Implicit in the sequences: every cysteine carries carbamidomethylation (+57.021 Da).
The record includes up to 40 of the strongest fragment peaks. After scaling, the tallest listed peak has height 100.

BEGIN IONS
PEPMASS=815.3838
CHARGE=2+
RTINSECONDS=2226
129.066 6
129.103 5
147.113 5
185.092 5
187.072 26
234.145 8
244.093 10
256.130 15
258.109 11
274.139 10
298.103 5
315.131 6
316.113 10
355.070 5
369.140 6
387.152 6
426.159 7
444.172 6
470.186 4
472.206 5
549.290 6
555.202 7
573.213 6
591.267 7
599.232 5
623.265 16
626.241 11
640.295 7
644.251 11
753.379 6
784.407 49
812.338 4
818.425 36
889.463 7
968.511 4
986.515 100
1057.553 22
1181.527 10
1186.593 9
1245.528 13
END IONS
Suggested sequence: AGEGEEAPAPTASDISK (confidence 0.99)
Mass error: +0.1 ppm
Cleavages seen: 11 of 16
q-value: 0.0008
Neutral mass: 1628.753 Da
Peak labels: 986.515 -> y(10) | 818.425 -> y(8) | 187.072 -> internal GE | 1057.553 -> y(11) | 626.241 -> b(7)-H2O | 644.251 -> b(7) | 258.109 -> b(3) | 316.113 -> internal EGE | 244.093 -> internal GEG | 1186.593 -> y(12) | 234.145 -> y(2) | 555.202 -> b(6)-H2O | 889.463 -> y(9) | 426.159 -> b(5)-H2O | 549.290 -> y(5) | 573.213 -> b(6) | 315.131 -> b(4) | 444.172 -> b(5) | 387.152 -> internal GEEA | 129.066 -> b(2) | 298.103 -> internal EGE-H2O | 147.113 -> y(1) | 129.103 -> y(1)-H2O | 472.206 -> internal PTASD | 812.338 -> b(9) | 968.511 -> y(10)-H2O

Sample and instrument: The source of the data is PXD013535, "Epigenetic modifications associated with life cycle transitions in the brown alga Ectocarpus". The origin of the sample is Ectocarpus siliculosus. Recorded for this sample: strain: Ec32; material: histones from isolated nuclei; extract: acid-extracted histones, SDS-PAGE gel band, protease digest. Enzymatic digestion was performed using trypsin. Spectra were recorded on Q Exactive HF-X using HCD fragmentation.